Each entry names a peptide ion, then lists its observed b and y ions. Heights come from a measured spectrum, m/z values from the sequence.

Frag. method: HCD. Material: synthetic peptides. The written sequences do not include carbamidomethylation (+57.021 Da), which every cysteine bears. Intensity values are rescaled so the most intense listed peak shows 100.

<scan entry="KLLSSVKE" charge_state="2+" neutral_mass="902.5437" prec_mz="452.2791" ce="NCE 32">
<mz>148.0604 242.1863 276.1554 355.2704 375.2238 442.3024 462.2558 529.3344 549.2878 628.4028 662.3719 756.4978 775.4560</mz>
<h>42 19 100 15 15 8 15 12 50 46 92 8 50</h>
<assignment>"y1" "b2" "y2" "b3" "y3" "b4" "y4" "b5" "y5" "b6" "y6" "b7" "y7"</assignment>
</scan>

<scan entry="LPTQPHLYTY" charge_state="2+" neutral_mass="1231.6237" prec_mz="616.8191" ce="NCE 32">
<mz>182.0812 211.1441 283.1288 312.1918 337.6847 394.2267 440.2504 446.1922 461.2269 475.7584 526.2822 560.2771 674.3621 696.3351 787.4461 793.3879 921.4465 950.5094 1022.4942 1119.5470</mz>
<h>64 24 100 6 65 38 15 10 16 19 6 66 98 16 32 72 17 17 37 24</h>
<assignment>"y1" "b2" "y2" "b3" "b6 2+" "b7 2+" "b4" "y3" "y7 2+" "b8 2+" "b9 2+" "y9 2+" "b6" "y5" "b7" "y6" "y7" "b8" "y8" "y9"</assignment>
</scan>

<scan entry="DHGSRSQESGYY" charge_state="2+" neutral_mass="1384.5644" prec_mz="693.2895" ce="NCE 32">
<mz>182.0812 253.0931 310.1146 345.1445 384.6728 402.1660 449.1941 489.1980 492.7101 521.2208 553.2477 567.2465 602.7525 635.7760 640.2798 768.3383 897.3809 984.4130 989.4323 1041.4344 1076.4644 1133.4858 1204.4978</mz>
<h>71 48 9 51 7 3 24 4 24 100 8 6 21 15 4 10 23 10 5 83 8 80 17</h>
<assignment>"y1" "b2" "b3" "y2" "b7 2+" "y3" "b8 2+" "y4" "b9 2+" "b10 2+" "b5" "y10 2+" "b11 2+" "y11 2+" "b6" "b7" "b8" "b9" "y8" "b10" "y9" "y10" "b11"</assignment>
</scan>

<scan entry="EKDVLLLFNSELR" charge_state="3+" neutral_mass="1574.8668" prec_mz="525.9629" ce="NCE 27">
<mz>175.1190 252.6425 258.1448 288.2030 293.1658 309.6639 349.7078 373.1718 383.1981 406.2498 417.2456 439.7402 472.2402 504.2776 585.3243 618.3206 698.4083 765.3890 811.4924 878.4730 958.5608 991.5571</mz>
<h>4 1 2 14 1 3 5 2 16 4 10 7 3 43 21 100 56 94 30 20 3 2</h>
<assignment>"y1" "y4 2+" "b2" "y2" "b5 2+" "y5 2+" "b6 2+" "b3" "y6 2+" "b7 2+" "y3" "y7 2+" "b4" "y4" "b5" "y5" "b6" "y6" "b7" "y7" "b8" "y8"</assignment>
</scan>

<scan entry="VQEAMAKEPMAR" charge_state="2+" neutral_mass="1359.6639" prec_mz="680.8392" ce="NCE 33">
<mz>175.1190 228.1343 357.1768 428.2140 467.2359 474.2493 502.7544 558.2648 559.2545 567.2758 603.2919 631.3050 731.3868 802.4240 887.4291 933.4645 1004.5016 1115.5223 1133.5442</mz>
<h>50 100 50 31 6 100 25 12 12 31 56 31 62 88 6 62 56 6 88</h>
<assignment>"y1" "b2" "b3" "b4" "y8 2+" "y4" "y9 2+" "b10 2+" "b5" "y10 2+" "y5" "y11 2+" "y6" "y7" "b8" "y8" "y9" "b10" "y10"</assignment>
</scan>

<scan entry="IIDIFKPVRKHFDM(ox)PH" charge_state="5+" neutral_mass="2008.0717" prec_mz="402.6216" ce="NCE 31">
<mz>156.0768 227.1754 253.1295 331.6338 342.2024 400.1649 414.2549 427.2170 469.9153 515.1918 518.9381 556.6328 586.3237 591.7955 594.9751 640.3218 662.2603 704.3693 777.9036 799.3192</mz>
<h>45 4 42 2 10 13 2 9 7 7 12 11 2 3 44 100 6 15 16 3</h>
<assignment>"y1" "b2" "y2" "y5 2+" "b3" "y3" "b7 2+" "y10 3+" "y11 3+" "y4" "y12 3+" "y13 3+" "b14 3+" "y9 2+" "y14 3+" "y10 2+" "y5" "y11 2+" "y12 2+" "y6"</assignment>
</scan>

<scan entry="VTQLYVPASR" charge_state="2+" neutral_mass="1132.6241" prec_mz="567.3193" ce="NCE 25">
<mz>175.1190 201.1234 329.1819 430.2408 442.2660 467.2613 517.7851 529.3093 605.3293 692.3726 704.3978 805.4567 933.5153 1034.5629</mz>
<h>1 12 27 73 18 18 11 43 11 100 5 60 22 2</h>
<assignment>"y1" "b2" "b3" "y4" "b4" "y8 2+" "y9 2+" "y5" "b5" "y6" "b6" "y7" "y8" "y9"</assignment>
</scan>

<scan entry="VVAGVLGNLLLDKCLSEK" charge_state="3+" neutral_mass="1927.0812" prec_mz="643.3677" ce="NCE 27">
<mz>199.1441 270.1812 327.2027 363.1874 426.2711 666.8632 695.3740 751.9160 764.3971 801.4502 829.9609 865.4795 879.4241 915.0137 992.5081 1105.5922 1389.7406</mz>
<h>24 4 4 2 2 1 11 18 2 4 20 100 2 7 3 2 1</h>
<assignment>"b2" "b3" "b4" "y3" "b5" "y11 2+" "y12 2+" "y13 2+" "y6" "y14 2+" "y15 2+" "y16 2+" "y7" "y17 2+" "y8" "y9" "y12"</assignment>
</scan>

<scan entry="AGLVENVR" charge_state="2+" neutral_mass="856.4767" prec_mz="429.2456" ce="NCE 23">
<mz>129.0659 175.1190 242.1499 274.1874 308.6743 341.2183 365.2163 388.2303 393.7271 470.2609 517.2729 616.3413 729.4254 786.4468</mz>
<h>5 3 47 2 9 10 31 13 7 1 98 100 12 13</h>
<assignment>"b2" "y1" "b3" "y2" "y5 2+" "b4" "y6 2+" "y3" "y7 2+" "b5" "y4" "y5" "y6" "y7"</assignment>
</scan>